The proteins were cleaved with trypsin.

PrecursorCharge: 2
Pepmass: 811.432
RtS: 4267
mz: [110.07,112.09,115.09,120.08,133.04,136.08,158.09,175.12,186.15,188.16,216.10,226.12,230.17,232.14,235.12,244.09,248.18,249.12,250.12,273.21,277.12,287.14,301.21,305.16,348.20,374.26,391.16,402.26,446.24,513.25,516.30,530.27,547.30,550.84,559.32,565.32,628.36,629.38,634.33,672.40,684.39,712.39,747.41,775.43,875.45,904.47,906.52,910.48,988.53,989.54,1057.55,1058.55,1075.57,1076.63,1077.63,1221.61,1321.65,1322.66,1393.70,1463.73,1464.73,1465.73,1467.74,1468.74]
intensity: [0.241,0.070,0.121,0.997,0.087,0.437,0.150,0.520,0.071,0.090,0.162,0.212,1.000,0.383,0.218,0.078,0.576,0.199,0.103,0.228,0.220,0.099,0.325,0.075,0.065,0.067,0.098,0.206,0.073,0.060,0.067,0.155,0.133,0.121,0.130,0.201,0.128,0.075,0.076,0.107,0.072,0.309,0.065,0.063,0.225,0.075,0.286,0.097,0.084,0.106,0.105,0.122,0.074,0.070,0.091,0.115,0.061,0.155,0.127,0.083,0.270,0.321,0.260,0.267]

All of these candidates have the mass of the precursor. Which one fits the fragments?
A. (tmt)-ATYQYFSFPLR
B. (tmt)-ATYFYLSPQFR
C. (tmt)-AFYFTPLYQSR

Answer: B
b and y ions matched: 6 for A, 14 for B and 3 for C.

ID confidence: firm, 99%
Fragment annotation: y1 = 175.12, y4 = 547.30, y5 = 634.33, y6 = 747.41, y7 = 910.48, y8 = 1057.55, y10 = 1321.65, b1 = 301.21, b2 = 402.26, b3 = 565.32, b4 = 712.39, b5 = 875.45, b6 = 988.53, b7 = 1075.57, y1-NH3 = 158.09, y2-NH3 = 305.16, y4-NH3 = 530.27, a1 = 273.21, a2 = 374.26, a4 = 684.39, immonium R-NH3 = 112.09, immonium F = 120.08, immonium Y = 136.08, cleaved tag = 230.17, y8 iso1 = 1058.55